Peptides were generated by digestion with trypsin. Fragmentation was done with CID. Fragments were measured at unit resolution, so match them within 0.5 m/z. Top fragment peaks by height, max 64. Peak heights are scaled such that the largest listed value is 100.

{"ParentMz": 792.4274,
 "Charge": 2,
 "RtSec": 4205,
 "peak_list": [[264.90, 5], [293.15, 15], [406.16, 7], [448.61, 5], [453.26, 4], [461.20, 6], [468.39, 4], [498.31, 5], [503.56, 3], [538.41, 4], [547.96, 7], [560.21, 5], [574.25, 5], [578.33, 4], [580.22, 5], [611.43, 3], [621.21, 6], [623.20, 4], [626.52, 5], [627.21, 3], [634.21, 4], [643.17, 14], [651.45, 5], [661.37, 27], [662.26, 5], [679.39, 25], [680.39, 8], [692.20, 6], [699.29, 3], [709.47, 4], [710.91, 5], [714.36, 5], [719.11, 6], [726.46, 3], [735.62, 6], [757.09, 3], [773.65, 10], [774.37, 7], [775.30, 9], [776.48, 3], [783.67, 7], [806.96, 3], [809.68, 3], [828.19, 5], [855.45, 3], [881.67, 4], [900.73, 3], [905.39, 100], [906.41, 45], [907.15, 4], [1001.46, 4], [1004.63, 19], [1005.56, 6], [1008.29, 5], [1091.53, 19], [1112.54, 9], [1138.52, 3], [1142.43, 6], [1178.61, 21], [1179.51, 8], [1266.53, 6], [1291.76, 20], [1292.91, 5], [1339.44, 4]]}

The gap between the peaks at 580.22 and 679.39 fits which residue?
The two peaks differ by 99.17; this matches valine (V), residue mass 99.07.

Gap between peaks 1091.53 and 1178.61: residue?
The spacing of 87.08 matches serine (S), whose residue mass is 87.03.

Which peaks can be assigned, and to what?
293.15 (b2+); 406.16 (b3+); 453.26 (y7++); 560.21 (y4+); 580.22 (b5+); 661.37 (b6-H2O+); 662.26 (b6-H2O+ isotope); 679.39 (b6+); 680.39 (b6+ isotope); 710.91 (y12++); 905.39 (y7+); 906.41 (y7+ isotope); 1004.63 (y8+); 1005.56 (y8+ isotope); 1091.53 (y9+); 1178.61 (y10+); 1179.51 (y10+ isotope); 1291.76 (y11+); 1292.91 (y11+ isotope)

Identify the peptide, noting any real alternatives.
YEISSVPTFLFFK(+6.02)
Match probability: 99%